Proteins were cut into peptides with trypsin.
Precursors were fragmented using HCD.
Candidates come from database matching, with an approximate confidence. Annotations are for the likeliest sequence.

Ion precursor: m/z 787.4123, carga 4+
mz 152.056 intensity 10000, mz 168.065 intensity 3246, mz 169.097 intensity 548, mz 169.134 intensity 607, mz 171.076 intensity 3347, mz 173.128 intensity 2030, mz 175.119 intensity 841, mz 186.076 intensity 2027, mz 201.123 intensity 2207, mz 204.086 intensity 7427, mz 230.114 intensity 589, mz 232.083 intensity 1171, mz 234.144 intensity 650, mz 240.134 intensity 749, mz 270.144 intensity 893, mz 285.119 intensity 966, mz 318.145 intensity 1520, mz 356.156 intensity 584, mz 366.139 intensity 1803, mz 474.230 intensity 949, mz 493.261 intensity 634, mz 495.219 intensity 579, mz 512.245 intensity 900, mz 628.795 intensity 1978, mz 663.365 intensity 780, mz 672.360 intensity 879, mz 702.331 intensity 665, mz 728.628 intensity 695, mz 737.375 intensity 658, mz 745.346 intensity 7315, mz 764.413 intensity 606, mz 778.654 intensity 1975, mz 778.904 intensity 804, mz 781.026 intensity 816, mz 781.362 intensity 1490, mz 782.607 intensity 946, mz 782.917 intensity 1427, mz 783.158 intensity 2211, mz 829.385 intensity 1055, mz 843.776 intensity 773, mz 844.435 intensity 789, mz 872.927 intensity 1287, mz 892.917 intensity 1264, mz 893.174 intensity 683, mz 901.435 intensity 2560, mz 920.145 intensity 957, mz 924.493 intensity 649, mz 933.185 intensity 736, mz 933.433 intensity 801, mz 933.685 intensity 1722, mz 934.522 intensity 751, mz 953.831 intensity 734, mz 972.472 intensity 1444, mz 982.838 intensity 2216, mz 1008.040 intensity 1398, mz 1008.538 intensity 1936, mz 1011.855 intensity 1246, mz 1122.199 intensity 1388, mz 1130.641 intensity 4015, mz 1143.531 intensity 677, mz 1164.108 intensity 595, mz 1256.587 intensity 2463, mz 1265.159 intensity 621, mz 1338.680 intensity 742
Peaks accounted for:
234.14	y2 +SK
493.26	y5 +ATS
663.37	y7 +GL
764.41	y8 +T
934.52	y10 +GL
1130.64	y12 +PV
1008.04	y21^2
672.36	y21^3
1265.16	y26^2
843.78	y26^3
920.15	y28^3 +TQ
953.83	y29^3 +T
982.84	y30^3 +S
1011.86	y31^3 +S
201.12	b2 +LS
270.14	b3-18
173.13	a2
782.92	prec-18^4
783.16	prec-17^4
1008.54	y21^2 isotope
Interpretation: LSSTTQNNTGKPATSSANQKPVGLTGLATSSK (confidence 90%)
Mods: none | Molecular formula: C130H224N40O50 | Calculated monoisotopic mass: 3145.6215 Da | Precursor mass error: -0.4 ppm